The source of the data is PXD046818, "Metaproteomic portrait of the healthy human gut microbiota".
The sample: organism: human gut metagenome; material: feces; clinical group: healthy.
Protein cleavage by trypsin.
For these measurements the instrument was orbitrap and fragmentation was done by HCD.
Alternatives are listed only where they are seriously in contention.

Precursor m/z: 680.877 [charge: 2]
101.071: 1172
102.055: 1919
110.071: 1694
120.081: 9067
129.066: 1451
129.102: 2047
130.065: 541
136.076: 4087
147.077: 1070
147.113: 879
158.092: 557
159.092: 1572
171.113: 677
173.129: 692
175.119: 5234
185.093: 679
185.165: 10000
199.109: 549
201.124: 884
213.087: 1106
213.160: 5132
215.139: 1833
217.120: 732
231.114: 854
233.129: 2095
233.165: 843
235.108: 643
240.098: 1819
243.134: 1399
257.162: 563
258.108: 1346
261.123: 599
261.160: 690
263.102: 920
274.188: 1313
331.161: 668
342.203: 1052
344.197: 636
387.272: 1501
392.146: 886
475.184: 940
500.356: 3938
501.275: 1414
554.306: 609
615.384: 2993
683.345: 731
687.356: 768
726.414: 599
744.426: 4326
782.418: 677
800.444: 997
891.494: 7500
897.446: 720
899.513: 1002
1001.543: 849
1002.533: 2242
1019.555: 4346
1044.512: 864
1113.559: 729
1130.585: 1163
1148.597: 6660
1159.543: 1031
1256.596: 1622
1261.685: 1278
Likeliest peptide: VLEQFEDLLVR (about even); or VIEQFEDLLVR (about even)
The I/L forms fit the peaks equally well.
Neutral mass: 1359.739 Da
Marked peaks (first sequence):
  175.119 y1
  274.188 y2
  387.272 y3
  500.356 y4
  615.384 y5
  744.426 y6
  891.494 y7
  1019.555 y8
  1148.597 y9
  1261.685 y10
  213.160 b2
  342.203 b3
  158.092 y1-NH3
  257.162 y2-NH3
  726.414 y6-H2O
  1001.543 y8-H2O
  1002.533 y8-NH3
  501.275 y8-H2O++
  1130.585 y9-H2O
  185.165 a2
  215.139 int LE-CO
  240.098 int EQ-H2O
  243.134 int LE
  258.108 int EQ
  392.146 int FED
  101.071 imm. Q
  102.055 imm. E
  120.081 imm. F